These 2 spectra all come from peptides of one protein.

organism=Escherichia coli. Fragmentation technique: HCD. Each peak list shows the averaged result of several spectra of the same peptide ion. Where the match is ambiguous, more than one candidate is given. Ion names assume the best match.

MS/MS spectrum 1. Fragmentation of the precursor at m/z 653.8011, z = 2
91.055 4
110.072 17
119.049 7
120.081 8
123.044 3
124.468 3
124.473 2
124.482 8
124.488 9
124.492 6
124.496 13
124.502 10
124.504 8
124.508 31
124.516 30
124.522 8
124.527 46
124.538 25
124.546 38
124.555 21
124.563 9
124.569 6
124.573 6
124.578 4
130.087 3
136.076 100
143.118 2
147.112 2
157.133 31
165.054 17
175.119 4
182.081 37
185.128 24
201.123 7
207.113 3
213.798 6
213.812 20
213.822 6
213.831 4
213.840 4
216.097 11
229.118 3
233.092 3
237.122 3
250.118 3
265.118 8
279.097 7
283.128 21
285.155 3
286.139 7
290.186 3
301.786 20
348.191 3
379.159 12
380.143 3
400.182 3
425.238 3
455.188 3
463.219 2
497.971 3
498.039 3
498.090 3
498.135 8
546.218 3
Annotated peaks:
immonium Y: 136.076
a2: 157.133
y1: 182.081
b2: 185.128
y2-18: 265.118
y2: 283.128
internal GLN: 285.155
internal DGL: 286.139
b3: 348.191
y3-18: 379.159
y3-17: 380.143
internal DGLN: 400.182
b4: 463.219
Candidates, best first:
1. LAYDGLNYNTY | secure, 99%

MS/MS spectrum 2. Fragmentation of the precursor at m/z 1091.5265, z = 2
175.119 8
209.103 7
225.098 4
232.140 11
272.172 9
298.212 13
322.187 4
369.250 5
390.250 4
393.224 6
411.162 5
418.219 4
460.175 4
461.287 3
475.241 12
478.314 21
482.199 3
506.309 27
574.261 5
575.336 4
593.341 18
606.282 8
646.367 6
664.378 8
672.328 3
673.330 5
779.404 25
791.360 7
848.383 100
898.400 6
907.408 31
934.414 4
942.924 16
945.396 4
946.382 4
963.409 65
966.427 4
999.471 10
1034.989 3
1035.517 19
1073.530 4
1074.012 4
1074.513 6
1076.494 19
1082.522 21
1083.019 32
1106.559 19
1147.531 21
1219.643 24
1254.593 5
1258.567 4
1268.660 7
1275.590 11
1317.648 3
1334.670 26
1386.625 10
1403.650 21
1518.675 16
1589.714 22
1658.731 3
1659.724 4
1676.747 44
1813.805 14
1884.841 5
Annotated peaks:
y1: 175.119
internal AH: 209.103
internal HS: 225.098
y2: 232.140
b3: 298.212
internal IAH: 322.187
b4: 369.250
internal AIAH: 393.224
internal HSAD: 411.162
y3: 418.219
y4: 475.241
a5: 478.314
b5: 506.309
b6-18: 575.336
b6: 593.341
y5: 606.282
b7-18: 646.367
b7: 664.378
b8: 779.404
y7: 791.360
y8: 848.383
y17-18^2: 898.400
y17^2: 907.408
y18-17^2: 934.414
y18^2: 942.924
y9-17: 946.382
y9: 963.409
y19^2: 999.471
y20^2: 1034.989
b10: 1035.517
y10: 1076.494
prec-18^2: 1082.522
prec-17^2: 1083.019
b11: 1106.559
y11: 1147.531
b12: 1219.643
y12-17: 1258.567
y12: 1275.590
b13-17: 1317.648
b13: 1334.670
y13-17: 1386.625
y13: 1403.650
y14: 1518.675
y15: 1589.714
y16-18: 1658.731
y16-17: 1659.724
y16: 1676.747
y17: 1813.805
y18: 1884.841
Candidates, best first:
1. LAIAHSADQQALN(deam)GGQMGWGR | secure, 99%

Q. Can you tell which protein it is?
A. Chaperone SurA (surA, P0ABZ6).

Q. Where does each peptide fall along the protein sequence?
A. LAYDGLNYNTY (118-128), LAIAHSADQQALNGGQMGWGR (215-235).

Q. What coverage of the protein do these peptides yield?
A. That is 32 of 428 residues, so 7%.